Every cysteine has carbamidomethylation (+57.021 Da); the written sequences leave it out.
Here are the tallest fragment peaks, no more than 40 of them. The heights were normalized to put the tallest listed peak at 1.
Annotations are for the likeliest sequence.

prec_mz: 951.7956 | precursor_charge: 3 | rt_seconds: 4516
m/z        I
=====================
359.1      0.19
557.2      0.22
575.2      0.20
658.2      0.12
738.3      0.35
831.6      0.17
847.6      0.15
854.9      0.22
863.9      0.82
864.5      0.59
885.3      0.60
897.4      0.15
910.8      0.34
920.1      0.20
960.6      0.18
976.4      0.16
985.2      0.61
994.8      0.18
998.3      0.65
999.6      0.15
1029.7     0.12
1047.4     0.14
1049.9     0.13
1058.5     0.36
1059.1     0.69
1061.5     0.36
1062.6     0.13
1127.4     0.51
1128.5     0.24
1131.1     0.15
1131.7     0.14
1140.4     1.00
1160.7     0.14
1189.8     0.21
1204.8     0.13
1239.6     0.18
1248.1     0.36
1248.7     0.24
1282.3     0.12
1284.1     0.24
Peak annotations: 960.6 -> y8+ | 1061.5 -> y9+ | 1160.7 -> y10+ | 863.9 -> y15++ | 985.2 -> y17++ | 1058.5 -> y18++ | 1140.4 -> y19++ | 1204.8 -> y20++ | 1248.1 -> y21++ | 1284.1 -> y22++ | 359.1 -> b3+ | 575.2 -> b5+ | 738.3 -> b6+ | 885.3 -> b7+ | 998.3 -> b8+ | 1127.4 -> b9+ | 847.6 -> b14++ | 854.9 -> y15-H2O++ | 1131.1 -> y19-H2O++ | 557.2 -> b5-H2O+ | 1239.6 -> y21-NH3++ or y21-H2O++ | 1062.6 -> y9+ M+1 | 1128.5 -> b9+ M+1
Matches: {"[Formyl]-CVASEYFLEPEINLVTENTENILK": "highly likely, 85%", "anything else": "less likely, 15%"}
Elemental formula: C126H197N29O44S
Precursor error: -4.9 ppm
Intensity explained: 68%
Backbone bonds with an ion: 11 of 23
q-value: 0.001
Source protein: Voltage-dependent calcium channel gamma-7 subunit (Cacng7, P62956)
Organism: Mus musculus
Precursor neutral mass: 2852.365 Da
Order not fixed by the main ion series: C1-V2, P10-L14, E17-K24

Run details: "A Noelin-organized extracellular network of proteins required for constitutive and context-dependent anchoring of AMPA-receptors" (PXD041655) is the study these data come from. The study covers Mus musculus and Rattus norvegicus. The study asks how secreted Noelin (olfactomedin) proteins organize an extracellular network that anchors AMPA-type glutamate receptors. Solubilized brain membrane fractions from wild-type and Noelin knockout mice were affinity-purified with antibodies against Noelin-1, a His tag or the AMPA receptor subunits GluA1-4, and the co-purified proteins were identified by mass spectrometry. Conditions of this sample: method: Orbitrap Elite, nanoLC-MS/MS, CID top-10, positive; genotype: wild type; treatment: affinity purification with anti-GluA1-4 antibody mix. Digestion protease: trypsin. Fragmentation was carried out by CID. Fragments were measured at unit resolution, so match them within 0.5 m/z.